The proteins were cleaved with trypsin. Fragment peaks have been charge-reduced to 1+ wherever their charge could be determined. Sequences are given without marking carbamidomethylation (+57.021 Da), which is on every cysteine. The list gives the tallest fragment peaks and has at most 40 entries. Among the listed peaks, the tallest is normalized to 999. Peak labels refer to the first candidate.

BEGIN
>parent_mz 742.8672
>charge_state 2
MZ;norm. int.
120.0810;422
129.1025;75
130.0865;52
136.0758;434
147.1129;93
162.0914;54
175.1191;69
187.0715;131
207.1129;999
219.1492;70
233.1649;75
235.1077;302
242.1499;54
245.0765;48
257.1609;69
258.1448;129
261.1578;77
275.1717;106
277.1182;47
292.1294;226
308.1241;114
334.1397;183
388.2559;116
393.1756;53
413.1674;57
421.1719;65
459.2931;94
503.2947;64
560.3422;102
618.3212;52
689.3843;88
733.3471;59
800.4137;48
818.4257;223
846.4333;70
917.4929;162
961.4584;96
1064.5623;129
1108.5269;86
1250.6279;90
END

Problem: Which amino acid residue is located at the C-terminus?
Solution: It is lysine (K).

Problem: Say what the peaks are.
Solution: y_1+ +K 147.11; y_2+ +Q 275.17; y_3+ +L 388.26; y_4+ +A 459.29; y_5+ +T 560.34; y_6+ +E 689.38; y_7+ +E 818.43; y_8+ +V 917.49; y_9+ +F 1064.56; y_11+ +GE 1250.63; b_2+ +SF 235.11; b_3+ +G 292.13; b_4+ +E 421.17; y_1-H2O+ 129.10; y_1-NH3+ 130.09; y_2-H2O+ 257.16; y_2-NH3+ 258.14; y_7-H2O+ 800.41; a_2+ 207.11; a_4+ 393.18; int. GE 187.07; int. LQ 242.15; int. EF 277.12; int. FGE 334.14; imm(F) 120.08

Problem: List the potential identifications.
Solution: SFGEFVEETALQK, 99%

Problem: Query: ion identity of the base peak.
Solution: The ion observed at m/z 207.1129 is a_2+. It represents the first 2 residues (SF), charge 1+, minus CO.

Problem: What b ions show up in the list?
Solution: b2, b3 and b4.

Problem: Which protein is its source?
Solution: dTTP/UTP pyrophosphatase (LOC118273504, A0A9R0EMV0, Spodoptera frugiperda), residues 52 to 64 (other genes whose proteins hold it: 1).

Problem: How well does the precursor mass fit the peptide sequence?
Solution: By calculation the m/z is 742.8670, which means an error of +0.3 ppm.